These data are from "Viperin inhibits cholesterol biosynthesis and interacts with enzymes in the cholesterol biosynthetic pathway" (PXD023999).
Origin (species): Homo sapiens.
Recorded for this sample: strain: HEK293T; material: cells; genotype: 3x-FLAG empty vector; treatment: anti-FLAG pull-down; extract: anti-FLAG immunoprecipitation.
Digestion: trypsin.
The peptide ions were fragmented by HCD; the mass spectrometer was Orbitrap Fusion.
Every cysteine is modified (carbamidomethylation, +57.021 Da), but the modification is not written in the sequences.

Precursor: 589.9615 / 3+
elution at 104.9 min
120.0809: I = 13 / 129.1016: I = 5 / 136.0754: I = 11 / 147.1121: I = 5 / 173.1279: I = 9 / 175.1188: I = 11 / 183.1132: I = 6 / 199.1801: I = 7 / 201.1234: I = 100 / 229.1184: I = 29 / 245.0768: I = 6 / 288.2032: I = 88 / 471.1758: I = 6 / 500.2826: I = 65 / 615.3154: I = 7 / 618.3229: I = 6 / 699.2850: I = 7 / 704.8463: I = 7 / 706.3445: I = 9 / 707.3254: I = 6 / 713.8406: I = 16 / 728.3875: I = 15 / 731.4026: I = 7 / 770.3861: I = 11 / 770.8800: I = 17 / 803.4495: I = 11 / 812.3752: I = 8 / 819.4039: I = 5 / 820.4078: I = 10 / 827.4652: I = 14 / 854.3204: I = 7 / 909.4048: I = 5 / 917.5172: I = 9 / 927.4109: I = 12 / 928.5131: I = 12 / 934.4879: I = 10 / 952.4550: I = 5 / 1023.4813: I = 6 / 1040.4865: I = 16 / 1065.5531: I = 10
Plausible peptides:
- DLLSCNHTVLDPDLR | 99%
PTMs: only the fixed ones
Theoretical neutral mass: 1766.8621 Da
Error: +0.3 ppm
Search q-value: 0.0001
Protein match: Protein SDA1 homolog (SDAD1, Q9NVU7)
Protein positions: 83-97
Observed mass: 1766.863 Da
Residues whose order the peaks leave open: D1-L2, S4-N6, P12-D13
Identified fragments: 175.1188 y1 +R, 288.2032 y2 +L, 500.2826 y4 +PD, 615.3154 y5 +D, 728.3875 y6 +L, 827.4652 y7 +V, 928.5131 y8 +T, 1065.5531 y9 +H, 713.8406 y12^2 +SCN, 770.3861 y13^2 +L, 229.1184 b2 +DL, 1040.4865 b9, 704.8463 y12-H2O^2, 201.1234 a2